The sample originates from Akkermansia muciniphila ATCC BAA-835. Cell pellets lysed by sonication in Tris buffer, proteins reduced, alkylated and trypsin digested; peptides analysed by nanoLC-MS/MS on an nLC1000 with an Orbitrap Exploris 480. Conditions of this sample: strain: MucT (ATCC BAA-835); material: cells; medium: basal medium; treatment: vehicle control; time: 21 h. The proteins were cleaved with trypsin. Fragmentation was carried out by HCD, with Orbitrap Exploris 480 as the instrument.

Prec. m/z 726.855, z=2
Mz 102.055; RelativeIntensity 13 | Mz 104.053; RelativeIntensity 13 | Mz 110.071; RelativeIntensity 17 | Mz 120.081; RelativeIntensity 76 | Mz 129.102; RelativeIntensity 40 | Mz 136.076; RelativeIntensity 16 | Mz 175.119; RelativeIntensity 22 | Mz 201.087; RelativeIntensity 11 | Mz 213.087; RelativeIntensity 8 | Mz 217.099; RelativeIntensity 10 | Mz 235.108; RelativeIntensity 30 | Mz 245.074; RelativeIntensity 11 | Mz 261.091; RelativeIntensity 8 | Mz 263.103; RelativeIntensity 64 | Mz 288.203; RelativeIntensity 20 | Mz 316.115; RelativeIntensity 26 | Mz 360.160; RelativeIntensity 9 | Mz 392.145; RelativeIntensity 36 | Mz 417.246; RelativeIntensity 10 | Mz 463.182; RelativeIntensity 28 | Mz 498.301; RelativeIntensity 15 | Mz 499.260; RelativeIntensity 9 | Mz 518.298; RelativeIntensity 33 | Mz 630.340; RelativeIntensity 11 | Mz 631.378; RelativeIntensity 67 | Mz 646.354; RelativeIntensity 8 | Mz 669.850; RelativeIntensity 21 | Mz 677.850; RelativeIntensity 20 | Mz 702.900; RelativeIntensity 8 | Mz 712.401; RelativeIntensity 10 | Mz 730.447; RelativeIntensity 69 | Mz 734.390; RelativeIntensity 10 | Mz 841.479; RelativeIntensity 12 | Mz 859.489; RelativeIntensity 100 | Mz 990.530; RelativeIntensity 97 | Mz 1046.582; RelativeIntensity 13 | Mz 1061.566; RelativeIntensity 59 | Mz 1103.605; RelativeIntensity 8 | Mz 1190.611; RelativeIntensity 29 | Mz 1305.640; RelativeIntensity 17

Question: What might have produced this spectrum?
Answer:
  FDEAMEVLTELR: high, 99%

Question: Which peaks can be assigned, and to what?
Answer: {"imm E": 102.055, "imm M": 104.053, "imm F": 120.081, "y(1)": 175.119, "int EA": 201.087, "a(2)": 235.108, "int ME": 261.091, "b(2)": 263.103, "y(2)": 288.203, "int DEA": 316.115, "int MEV": 360.160, "b(3)": 392.145, "y(3)": 417.246, "b(4)": 463.182, "y(4)": 518.298, "y(5)": 631.378, "y(6)": 730.447, "y(7)-18": 841.479, "y(7)": 859.489, "y(8)": 990.530, "y(9)": 1061.566, "y(10)": 1190.611, "y(11)": 1305.640}